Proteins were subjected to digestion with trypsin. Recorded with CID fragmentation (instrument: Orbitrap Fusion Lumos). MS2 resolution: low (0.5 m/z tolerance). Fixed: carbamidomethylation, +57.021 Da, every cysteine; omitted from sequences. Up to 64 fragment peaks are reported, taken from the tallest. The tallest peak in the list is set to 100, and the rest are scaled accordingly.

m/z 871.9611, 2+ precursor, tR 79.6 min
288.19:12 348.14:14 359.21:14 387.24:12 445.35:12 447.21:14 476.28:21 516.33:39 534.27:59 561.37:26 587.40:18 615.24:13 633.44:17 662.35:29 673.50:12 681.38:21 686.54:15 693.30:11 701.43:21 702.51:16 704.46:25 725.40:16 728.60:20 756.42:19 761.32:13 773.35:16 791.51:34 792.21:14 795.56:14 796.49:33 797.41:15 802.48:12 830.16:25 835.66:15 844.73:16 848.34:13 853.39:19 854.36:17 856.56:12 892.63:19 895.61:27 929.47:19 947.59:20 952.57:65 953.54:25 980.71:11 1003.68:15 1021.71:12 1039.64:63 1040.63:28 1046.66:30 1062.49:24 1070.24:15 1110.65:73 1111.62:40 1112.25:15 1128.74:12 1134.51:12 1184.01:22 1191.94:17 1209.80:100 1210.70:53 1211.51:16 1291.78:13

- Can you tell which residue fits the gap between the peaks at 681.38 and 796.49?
  The residue mass of aspartate (D) is 115.03, which matches the gap of 115.11.

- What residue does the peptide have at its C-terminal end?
  Arginine (R)

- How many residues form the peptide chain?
  The peptide is 16 residues long.

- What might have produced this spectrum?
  {"FADTVVASGVDFFVIR": "near certain, 99%"}

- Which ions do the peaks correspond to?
  288.19 [y2]; 387.24 [y3]; 516.33 [b5-H2O or y4-H2O]; 534.27 [b5 or y4]; 633.44 [b6]; 681.38 [y5]; 704.46 [b7]; 773.35 [b8-H2O]; 791.51 [b8]; 796.49 [y6]; 797.41 [y6 M+1]; 848.34 [b9]; 895.61 [y7]; 929.47 [b10-H2O]; 947.59 [b10]; 952.57 [y8]; 953.54 [y8 M+1]; 1039.64 [y9]; 1040.63 [y9 M+1]; 1062.49 [b11]; 1110.65 [y10]; 1111.62 [y10 M+1]; 1209.80 [y11]; 1210.70 [y11 M+1]; 1291.78 [y12-NH3]

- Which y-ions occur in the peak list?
  y2, y3, y5, y6, y7, y8, y9, y10 and y11.

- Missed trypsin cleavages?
  Missed cleavages: none.

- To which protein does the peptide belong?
  Inosine 5-monophosphate dehydrogenase (H641_06233, U1F9W0), residues 145 to 160; number of other genes with the same peptide: 1.

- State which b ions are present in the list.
  b6, b7, b8, b9, b10 and b11.